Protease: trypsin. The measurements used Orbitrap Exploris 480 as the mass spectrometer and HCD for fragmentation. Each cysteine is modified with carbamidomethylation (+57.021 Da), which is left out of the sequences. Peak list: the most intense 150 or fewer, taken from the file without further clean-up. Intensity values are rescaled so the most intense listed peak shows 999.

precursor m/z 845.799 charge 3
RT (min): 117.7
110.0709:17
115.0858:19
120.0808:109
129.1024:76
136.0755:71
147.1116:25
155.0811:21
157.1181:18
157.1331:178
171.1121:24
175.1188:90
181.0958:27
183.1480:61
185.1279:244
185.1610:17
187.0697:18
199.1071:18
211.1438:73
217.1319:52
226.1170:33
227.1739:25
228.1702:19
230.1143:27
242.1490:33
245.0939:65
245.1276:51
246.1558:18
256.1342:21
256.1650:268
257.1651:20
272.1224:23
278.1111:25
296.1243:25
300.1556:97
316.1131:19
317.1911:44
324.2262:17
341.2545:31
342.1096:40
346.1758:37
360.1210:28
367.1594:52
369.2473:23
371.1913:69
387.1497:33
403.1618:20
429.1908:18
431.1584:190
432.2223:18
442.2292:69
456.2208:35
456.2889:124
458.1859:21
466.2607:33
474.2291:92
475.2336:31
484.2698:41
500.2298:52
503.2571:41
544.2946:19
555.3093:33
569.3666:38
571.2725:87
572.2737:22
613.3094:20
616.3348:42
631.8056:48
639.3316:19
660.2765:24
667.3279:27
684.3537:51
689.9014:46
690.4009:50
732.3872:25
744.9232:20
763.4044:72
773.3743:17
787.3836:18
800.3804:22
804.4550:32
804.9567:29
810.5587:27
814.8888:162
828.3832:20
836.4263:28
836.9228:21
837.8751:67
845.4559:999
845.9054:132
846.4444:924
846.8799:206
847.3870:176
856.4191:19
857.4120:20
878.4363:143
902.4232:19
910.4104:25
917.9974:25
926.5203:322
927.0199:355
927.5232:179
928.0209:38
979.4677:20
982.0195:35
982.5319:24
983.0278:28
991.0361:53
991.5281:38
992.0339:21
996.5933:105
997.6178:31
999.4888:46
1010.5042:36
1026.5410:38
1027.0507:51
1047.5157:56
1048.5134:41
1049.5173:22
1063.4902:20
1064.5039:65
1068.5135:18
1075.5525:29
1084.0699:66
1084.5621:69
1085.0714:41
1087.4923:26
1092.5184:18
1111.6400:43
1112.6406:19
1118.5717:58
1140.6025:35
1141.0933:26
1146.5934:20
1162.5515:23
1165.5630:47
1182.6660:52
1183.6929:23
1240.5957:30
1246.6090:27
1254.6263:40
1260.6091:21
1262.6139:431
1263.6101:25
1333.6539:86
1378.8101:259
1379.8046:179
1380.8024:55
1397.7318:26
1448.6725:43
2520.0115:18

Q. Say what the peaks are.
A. 175.1188: y1; 456.2889: y4; 569.3666: y5; 810.5587: y7; 1111.6400: y10; 1182.6660: y11; 1378.8101: y13; 689.9014: y13++; 804.4550: y15++; 926.5203: y17++; 991.0361: y18++; 1026.5410: y19++; 1084.0699: y20++; 1140.6025: y21++; 185.1279: b2; 256.1650: b3; 369.2473: b4; 484.2698: b5; 555.3093: b6; 684.3537: b7; 1254.6263: b12; 744.9232: y14-H2O++; 917.9974: y17-NH3++; 982.0195: y18-H2O++; 1075.5525: y20-NH3++; 466.2607: b5-H2O; 763.4044: b8-H2O; 157.1331: a2; 228.1702: a3; 341.2545: a4; 300.1556: int. ALD; 316.1131: int. DAE; 346.1758: int. PFT; 371.1913: int. ALDA; 474.2291: int. PFTQ; 120.0808: Imm-F; 475.2336: int. PFTQ iso1; 690.4009: y13++ iso1; 804.9567: y15++ iso1; 927.0199: y17++ iso1; 927.5232: y17++ iso2; 928.0209: y17++ iso3; 1027.0507: y19++ iso1; 1084.5621: y20++ iso1; 1085.0714: y20++ iso2; 1112.6406: y10 iso1; 1379.8046: y13 iso1; 1380.8024: y13 iso2

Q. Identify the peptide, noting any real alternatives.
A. ALALDAEPFTQPVADGELKLPAIR, probability 0.99

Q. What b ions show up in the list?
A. b2, b3, b4, b5, b6, b7 and b12.

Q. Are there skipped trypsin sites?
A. 1, located after K19.

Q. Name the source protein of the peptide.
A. 3-dehydroshikimate dehydratase (pRL110074, Q1M6W3, Rhizobium johnstonii), residues 374 to 397; the same sequence is also encoded elsewhere (other genes: 2).